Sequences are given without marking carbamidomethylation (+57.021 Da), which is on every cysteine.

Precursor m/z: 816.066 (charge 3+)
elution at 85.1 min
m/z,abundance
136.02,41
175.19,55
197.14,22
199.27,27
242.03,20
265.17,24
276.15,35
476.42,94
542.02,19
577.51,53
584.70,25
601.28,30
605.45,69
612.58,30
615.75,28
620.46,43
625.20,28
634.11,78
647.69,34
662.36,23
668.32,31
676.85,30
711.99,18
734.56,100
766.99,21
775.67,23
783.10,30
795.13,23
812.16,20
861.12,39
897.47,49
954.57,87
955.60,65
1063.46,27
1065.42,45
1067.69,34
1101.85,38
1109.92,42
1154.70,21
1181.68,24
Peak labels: 136.02: Imm-Y | 175.19: y(1) | 276.15: y(2) | 476.42: y(4) | 542.02: b(9)²⁺ | 577.51: b(10)²⁺ | 605.45: y(5) | 634.11: b(11)²⁺ | 647.69: y(11)²⁺ | 734.56: y(6) | 775.67: b(14)²⁺ | 897.47: y(7) | 954.57: y(8) | 955.60: y(8)+i | 1065.42: y(18)²⁺ | 1067.69: y(9)
Candidates, best first:
#1 TTDFYTSHEALLLGYEESLTR [99%]
PTMs: none | Explained intensity: 57% | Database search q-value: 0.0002 | Precursor neutral mass: 2445.176 Da | Order not shown by the fragments: T1-D3, F4-E9, S18-L19

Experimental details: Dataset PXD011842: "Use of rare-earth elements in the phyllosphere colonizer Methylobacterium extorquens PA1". The sample material stems from Methylorubrum extorquens PA1. Sample details: strain: PA1; material: bacterial cells. Cleaved with trypsin. Which instrument and fragmentation? Orbitrap Fusion and HCD. Fragments were measured at unit resolution, so match them within 0.5 m/z.